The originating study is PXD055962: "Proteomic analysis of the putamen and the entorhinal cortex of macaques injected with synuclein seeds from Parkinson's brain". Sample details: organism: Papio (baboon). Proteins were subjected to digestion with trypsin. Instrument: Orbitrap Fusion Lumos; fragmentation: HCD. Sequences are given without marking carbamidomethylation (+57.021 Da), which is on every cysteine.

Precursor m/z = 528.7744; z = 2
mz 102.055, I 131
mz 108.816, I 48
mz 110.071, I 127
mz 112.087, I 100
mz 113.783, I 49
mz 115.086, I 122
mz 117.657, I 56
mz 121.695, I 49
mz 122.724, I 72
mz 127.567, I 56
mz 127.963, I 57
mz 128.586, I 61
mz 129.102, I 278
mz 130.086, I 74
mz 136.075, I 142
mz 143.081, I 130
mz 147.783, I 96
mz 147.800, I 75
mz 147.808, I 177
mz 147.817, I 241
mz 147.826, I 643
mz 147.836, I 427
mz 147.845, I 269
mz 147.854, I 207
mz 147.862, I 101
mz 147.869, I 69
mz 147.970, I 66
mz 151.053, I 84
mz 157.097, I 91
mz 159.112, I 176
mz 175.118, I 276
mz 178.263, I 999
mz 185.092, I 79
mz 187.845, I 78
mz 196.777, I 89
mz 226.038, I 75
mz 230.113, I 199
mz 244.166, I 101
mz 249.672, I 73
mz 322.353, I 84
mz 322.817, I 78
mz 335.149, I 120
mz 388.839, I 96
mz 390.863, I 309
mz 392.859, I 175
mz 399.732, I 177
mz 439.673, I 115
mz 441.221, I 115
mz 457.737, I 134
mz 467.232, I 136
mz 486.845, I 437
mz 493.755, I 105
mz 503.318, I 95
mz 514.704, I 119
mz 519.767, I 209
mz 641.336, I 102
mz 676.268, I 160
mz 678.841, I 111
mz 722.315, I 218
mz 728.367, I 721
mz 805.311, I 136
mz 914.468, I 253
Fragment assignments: [(175.118, "y1 +R"), (441.221, "y3 +HE"), (641.336, "y5 +SL"), (728.367, "y6 +S"), (914.468, "y8 +SV"), (457.737, "y8 2+"), (143.081, "b2 +AA"), (230.113, "b3 +S"), (115.086, "a2"), (519.767, "p-H2O 2+"), (102.055, "imm(E)"), (110.071, "imm(H)"), (112.087, "imm(R-NH3)")]
Peptide: AASVSSLHER
Conf.: almost certain, 99%
Chemical formula: C43H73N15O16 | Theoretical neutral mass: 1055.5360 Da | Share of listed intensity explained: 25% | Bond coverage: 6 of 9 | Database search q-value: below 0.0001 | Precursor neutral mass: 1055.534 Da | Order not shown by the fragments: S6-L7, H8-E9